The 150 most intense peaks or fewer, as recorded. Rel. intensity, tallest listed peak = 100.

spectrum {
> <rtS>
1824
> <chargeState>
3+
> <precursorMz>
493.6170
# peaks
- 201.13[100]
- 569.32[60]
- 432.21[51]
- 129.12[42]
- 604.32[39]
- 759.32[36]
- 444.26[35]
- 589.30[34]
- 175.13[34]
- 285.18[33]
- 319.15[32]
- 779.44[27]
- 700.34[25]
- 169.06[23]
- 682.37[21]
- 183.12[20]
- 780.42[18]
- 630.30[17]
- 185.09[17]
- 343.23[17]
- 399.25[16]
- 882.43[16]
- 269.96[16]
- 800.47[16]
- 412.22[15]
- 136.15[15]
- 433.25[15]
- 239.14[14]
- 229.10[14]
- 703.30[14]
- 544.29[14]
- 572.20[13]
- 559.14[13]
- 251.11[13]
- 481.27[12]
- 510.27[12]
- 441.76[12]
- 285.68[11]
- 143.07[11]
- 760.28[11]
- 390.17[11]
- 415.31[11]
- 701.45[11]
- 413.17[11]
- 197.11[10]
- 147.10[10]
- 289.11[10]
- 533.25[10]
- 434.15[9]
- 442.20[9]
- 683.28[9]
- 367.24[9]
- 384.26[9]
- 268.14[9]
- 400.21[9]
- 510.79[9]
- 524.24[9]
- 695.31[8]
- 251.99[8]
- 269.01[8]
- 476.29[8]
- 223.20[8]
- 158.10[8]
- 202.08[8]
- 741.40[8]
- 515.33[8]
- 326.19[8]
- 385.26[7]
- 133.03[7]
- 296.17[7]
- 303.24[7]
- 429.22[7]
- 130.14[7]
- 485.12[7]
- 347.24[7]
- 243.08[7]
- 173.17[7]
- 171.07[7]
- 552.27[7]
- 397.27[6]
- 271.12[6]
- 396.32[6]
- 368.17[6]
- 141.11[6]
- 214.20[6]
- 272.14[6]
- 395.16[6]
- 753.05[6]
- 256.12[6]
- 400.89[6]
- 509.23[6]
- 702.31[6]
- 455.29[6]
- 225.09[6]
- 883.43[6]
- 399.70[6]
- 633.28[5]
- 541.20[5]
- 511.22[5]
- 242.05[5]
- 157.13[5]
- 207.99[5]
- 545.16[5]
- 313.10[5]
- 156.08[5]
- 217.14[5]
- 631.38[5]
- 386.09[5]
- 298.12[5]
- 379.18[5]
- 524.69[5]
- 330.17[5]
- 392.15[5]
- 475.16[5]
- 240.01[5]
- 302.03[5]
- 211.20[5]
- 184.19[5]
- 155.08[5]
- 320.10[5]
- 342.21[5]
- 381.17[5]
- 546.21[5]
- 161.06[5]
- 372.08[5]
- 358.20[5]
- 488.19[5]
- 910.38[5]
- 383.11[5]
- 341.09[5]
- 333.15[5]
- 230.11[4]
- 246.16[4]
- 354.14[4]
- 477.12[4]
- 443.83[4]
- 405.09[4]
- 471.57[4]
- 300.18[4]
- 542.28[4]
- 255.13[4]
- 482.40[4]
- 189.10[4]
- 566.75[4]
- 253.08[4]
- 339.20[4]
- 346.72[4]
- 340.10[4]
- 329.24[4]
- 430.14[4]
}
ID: VRGVC(cam)KPLHLGSR (high, 99%)
Chemical formula: C63H111N23O16S | Theoretical neutral mass: 1477.8300 Da | Error: -0.6 ppm | Bond coverage: 10 of 12 | Species: Escherichia coli | Precursor neutral mass: 1477.829 Da | Residues the ladder does not order: V1-R2, G11-S12
Ion assignments: y1 +R 175.13, y3 +GS 319.15, y4 +L 432.21, y5 +H 569.32, y6 +L 682.37, y7 +P 779.44, b2 +VR 256.12, b3 +G 313.10, b4 +V 412.22, b5 +C(cam) 572.20, b6 +K 700.34, b7^2 +P 399.25, b9^2 +LH 524.24, b2-NH3 239.14, a3 285.18, a4 384.26, a5 544.29, y7^2 or b7-H2O^2 390.17, y4 isotope 433.25, y6 isotope 683.28, b6 isotope 701.45

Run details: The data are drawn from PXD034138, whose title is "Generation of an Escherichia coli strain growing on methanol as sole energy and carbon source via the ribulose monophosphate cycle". In terms of species, the sample is from Escherichia coli. Cleavage enzyme: trypsin. The measurements were made on Orbitrap Fusion Lumos. Low-resolution MS/MS; allow 0.5 m/z on fragment masses.